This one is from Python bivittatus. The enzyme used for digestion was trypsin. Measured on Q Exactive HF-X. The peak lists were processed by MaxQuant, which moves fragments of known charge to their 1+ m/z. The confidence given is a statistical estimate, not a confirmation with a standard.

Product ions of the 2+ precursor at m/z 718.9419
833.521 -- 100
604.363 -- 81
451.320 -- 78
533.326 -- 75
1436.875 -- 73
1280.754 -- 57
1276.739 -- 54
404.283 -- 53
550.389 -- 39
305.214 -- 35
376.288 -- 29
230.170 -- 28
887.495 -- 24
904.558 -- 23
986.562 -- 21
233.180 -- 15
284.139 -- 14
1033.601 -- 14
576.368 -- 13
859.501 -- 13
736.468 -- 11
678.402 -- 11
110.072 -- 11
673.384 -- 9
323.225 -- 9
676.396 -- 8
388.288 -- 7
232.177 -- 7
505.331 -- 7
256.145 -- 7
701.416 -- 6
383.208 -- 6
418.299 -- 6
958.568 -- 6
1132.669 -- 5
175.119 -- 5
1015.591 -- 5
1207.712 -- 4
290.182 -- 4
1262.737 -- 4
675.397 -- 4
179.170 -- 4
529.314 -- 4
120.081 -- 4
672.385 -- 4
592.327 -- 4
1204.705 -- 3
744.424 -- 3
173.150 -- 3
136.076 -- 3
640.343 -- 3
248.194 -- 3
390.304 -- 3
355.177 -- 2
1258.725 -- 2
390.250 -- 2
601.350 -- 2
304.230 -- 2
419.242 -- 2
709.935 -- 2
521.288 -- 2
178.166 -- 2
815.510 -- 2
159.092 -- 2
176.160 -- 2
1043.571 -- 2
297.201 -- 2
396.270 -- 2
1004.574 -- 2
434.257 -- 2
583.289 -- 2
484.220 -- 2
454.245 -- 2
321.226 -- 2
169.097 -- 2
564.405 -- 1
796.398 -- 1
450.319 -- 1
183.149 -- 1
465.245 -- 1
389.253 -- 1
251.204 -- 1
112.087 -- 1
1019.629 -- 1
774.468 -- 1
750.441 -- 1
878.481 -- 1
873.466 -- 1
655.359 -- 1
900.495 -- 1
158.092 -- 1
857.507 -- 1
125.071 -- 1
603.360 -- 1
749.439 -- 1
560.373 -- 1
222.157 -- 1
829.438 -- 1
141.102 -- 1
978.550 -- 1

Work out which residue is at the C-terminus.
Lysine (K).

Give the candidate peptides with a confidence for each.
[TMTpro]-VEAPWVK[TMTpro]
Estimated probability: 0.99
Runners-up: none close

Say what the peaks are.
141.102 int AP-28, 159.092 immonium W, 169.097 int AP, 256.145 int PW-28, 284.139 int PW, 305.214 intact tag, 355.177 int APW, 376.288 a1, 383.208 int PWV, 404.283 b1, 451.320 y1, 454.245 int APWV, 484.220 int EAPW, 505.331 a2, 533.326 b2, 550.389 y2, 576.368 a3, 604.363 b3, 701.416 b4, 709.935 p-18(2+), 736.468 y3, 815.510 y4-18, 833.521 y4, 859.501 a5, 887.495 b5, 904.558 y5, 958.568 a6, 986.562 b6, 1015.591 y6-18, 1033.601 y6, 1436.875 p

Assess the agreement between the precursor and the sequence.
The theoretical value, m/z 718.9415, yields a relative error of +0.6 ppm.

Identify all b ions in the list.
b1, b2, b3, b4, b5 and b6.